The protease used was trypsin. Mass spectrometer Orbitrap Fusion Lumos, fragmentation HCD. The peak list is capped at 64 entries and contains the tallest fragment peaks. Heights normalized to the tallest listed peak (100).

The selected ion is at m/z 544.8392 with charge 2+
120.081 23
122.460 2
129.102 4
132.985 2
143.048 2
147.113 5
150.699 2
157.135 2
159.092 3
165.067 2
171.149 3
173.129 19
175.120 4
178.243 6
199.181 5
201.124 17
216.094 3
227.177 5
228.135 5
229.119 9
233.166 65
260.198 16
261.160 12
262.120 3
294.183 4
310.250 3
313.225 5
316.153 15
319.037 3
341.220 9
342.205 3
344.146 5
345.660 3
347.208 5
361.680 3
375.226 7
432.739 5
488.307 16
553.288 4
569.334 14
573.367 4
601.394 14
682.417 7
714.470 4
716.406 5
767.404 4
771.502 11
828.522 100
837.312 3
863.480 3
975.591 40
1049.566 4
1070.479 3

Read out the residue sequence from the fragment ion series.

Taking the precursor at m/z 544.8392 with its charge of 2+, we get a neutral mass of 1087.664 Da.

y ladder, read from the C-terminal end, beginning with water plus a proton (19.018):
y1 147.113: +128.095 = K
y2 260.198: +113.085 = L/I
y3 375.226: +115.028 = D
y4 488.307: +113.081 = L/I
y5 601.394: +113.087 = L/I
y7 771.502: +170.108 = possibly A + V, or G + L/I
y8 828.522: +57.020 = G
y9 975.591: +147.069 = F
Remaining mass between the last y ion and MH+: 113.08 = L/I

So far the sequence reads LFG<gap 170.108>LLDLK, with masses in place of the unread parts. L = Leu or Ile.

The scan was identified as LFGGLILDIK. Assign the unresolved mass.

170.108: GL, 170.106 by calculation
Whole peptide: calculated 1087.664 Da, measured 1087.664.

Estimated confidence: very strong
Explained peaks:
120.081	imm(F)
129.102	y1-H2O
147.113	y1
199.181	internal LI-CO
201.124	internal LD-CO
227.177	internal LI
228.135	internal GGL
229.119	internal LD
233.166	a2
260.198	y2
261.160	b2
262.120	internal FGG
341.220	internal GGLI
342.205	internal ILD
375.226	y3
488.307	y4
601.394	y5
771.502	y7
828.522	y8
975.591	y9